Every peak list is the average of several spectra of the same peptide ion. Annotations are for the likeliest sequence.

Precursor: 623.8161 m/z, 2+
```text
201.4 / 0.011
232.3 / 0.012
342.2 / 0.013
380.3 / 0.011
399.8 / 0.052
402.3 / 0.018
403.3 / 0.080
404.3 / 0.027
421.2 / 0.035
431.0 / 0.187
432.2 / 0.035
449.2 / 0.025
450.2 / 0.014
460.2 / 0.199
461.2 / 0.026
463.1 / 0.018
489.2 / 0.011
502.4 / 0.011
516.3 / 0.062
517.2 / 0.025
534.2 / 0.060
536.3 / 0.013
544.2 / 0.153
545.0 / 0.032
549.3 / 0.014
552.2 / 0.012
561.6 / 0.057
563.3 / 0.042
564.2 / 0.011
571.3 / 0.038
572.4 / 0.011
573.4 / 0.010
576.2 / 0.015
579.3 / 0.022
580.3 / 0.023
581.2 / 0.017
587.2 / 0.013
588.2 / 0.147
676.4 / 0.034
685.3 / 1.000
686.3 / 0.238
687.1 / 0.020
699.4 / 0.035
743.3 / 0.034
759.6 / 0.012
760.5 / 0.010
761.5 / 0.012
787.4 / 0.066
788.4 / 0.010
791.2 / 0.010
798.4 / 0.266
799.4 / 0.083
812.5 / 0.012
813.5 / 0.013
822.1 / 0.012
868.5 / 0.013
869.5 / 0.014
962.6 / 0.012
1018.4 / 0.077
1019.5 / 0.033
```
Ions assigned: y(4) at 460.2, y(5) at 588.2, y(6) at 685.3, y(7) at 798.4, y(7)++ at 399.8, y(9) at 1018.4, b(4) at 449.2, b(7) at 787.4, y(5)-NH3 at 571.3, b(5)-H2O at 544.2, a(4) at 421.2, a(5) at 534.2, y(4) isotope at 461.2, y(5)-NH3 isotope at 572.4, y(6) isotope at 686.3, b(7) isotope at 788.4, y(7) isotope at 799.4, y(9) isotope at 1019.5
Top hit: EVGYLPQPMGR
How sure: near certain
Mods: none; Formula: C55H87N15O16S; Protein's organism: Escherichia coli; Stretches of unproven order: E1-V2, G3-Y4, P8-R11

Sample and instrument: Origin (species): Escherichia coli. MS2 fragmentation method: CID. Fragment tolerance: 0.5 m/z.